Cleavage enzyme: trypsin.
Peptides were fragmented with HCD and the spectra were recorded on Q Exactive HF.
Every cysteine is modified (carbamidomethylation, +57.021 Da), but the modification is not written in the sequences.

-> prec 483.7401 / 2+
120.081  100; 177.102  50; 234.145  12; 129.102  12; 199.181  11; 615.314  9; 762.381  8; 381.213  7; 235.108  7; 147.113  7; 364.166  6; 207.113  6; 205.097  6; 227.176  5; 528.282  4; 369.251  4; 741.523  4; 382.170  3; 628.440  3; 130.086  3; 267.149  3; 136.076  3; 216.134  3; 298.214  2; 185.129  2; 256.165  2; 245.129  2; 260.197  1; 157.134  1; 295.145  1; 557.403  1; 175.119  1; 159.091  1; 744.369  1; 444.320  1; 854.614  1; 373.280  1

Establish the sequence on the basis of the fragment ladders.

The 2+ precursor ion, m/z 483.7401, has neutral mass 965.466 Da.

y fragments, read from the C-terminus, starting with one water and one proton (19.018):
y1 147.113: +128.095 = K
y2 234.145: +87.032 = S
y3 381.213: +147.068 = F
y4 528.282: +147.069 = F
y5 615.314: +87.032 = S
y6 762.381: +147.067 = F
The whole peptide (MH+) lies 204.09 above the last y ion, matching maybe F + G; order not shown

So far the sequence reads [204.09]FSFFSK, with masses in place of the unread parts.

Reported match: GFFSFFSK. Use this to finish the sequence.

GF accounts for the 204.09 gap (calc. 204.090).
The whole peptide comes to 965.465 Da, against 965.466 measured.

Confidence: high
Peak labels:
mz,ion
147.113,y1 +K
234.145,y2 +S
381.213,y3 +F
528.282,y4 +F
615.314,y5 +S
762.381,y6 +F
205.097,b2 +GF
129.102,y1-H2O
130.086,y1-NH3
216.134,y2-H2O
744.369,y6-H2O
177.102,a2
207.113,internal FS-CO
235.108,internal FS
267.149,internal FF-CO
295.145,internal FF
120.081,imm. F